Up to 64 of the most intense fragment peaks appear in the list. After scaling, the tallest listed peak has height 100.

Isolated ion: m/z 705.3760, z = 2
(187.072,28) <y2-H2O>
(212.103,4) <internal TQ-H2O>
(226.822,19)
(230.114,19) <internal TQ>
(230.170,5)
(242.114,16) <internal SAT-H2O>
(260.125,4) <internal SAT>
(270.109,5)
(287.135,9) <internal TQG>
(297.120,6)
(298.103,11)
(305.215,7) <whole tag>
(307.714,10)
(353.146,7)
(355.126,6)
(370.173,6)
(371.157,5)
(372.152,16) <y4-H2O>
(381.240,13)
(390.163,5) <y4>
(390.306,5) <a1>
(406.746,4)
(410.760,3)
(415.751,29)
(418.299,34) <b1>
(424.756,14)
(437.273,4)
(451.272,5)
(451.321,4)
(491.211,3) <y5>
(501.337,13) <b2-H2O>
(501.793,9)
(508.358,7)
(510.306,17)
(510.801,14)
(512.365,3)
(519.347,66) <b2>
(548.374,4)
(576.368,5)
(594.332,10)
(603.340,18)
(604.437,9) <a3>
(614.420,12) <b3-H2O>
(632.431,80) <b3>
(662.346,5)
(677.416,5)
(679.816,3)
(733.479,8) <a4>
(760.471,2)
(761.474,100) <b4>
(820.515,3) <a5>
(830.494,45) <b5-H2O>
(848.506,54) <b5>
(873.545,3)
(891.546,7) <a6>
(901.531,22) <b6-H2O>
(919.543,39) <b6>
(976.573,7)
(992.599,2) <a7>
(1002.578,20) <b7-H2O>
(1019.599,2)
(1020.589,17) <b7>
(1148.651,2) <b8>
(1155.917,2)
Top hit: [+304.2071]-LTIESATQGEG
Certainty: 99%
Other possibilities: nothing close
Mods: a TMTpro tag on the N-terminus
Precursor mass error: +0.3 ppm
Neutral mass: 1408.737 Da

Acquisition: enzyme=trypsin. The measurements were made on Orbitrap Fusion Lumos.